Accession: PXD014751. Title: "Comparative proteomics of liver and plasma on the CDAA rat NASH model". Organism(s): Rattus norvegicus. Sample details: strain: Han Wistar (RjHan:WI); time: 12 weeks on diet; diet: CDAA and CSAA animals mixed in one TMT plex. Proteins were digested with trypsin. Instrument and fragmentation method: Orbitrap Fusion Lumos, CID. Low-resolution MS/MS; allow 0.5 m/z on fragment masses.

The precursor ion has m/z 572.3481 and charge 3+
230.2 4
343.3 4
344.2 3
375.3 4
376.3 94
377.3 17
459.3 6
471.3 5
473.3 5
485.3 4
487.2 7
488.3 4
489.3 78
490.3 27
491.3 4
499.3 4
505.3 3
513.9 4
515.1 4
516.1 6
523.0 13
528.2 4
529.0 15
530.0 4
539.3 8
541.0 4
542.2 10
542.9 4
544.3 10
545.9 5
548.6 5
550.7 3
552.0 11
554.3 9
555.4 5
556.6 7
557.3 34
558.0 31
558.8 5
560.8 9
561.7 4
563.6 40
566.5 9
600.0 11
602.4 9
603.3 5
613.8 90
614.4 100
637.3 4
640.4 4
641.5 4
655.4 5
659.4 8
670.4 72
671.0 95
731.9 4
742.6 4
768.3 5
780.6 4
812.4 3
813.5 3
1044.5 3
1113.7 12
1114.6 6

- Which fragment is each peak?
  376.3 (y1+ +K(+229.16)) | 489.3 (y2+ +L) | 602.4 (y3+ +I) | 659.4 (y4+ +G) | 640.4 (b4+) | 812.4 (b6+ +TA) | 529.0 (b8++ +DE) | 1113.7 (b9+ +G) | 557.3 (b9++) | 613.8 (b10++ +I) | 670.4 (b11++ +L) | 471.3 (y2-H2O+) | 499.3 (a3+) | 566.5 (prec-H2O+++) | 377.3 (y1+ iso1) | 490.3 (y2+ iso1) | 1114.6 (b9+ iso1)

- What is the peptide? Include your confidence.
  (+229.16)-TPVLTADEGILK(+229.16) (confidence 99%)

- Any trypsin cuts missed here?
  No site was missed.

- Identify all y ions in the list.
  y1, y2, y3 and y4.

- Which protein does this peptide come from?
  Telomerase protein component 1 (Tep1, O08653), residues 744 to 755.

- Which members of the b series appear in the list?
  b4, b6, b8, b9, b10 and b11.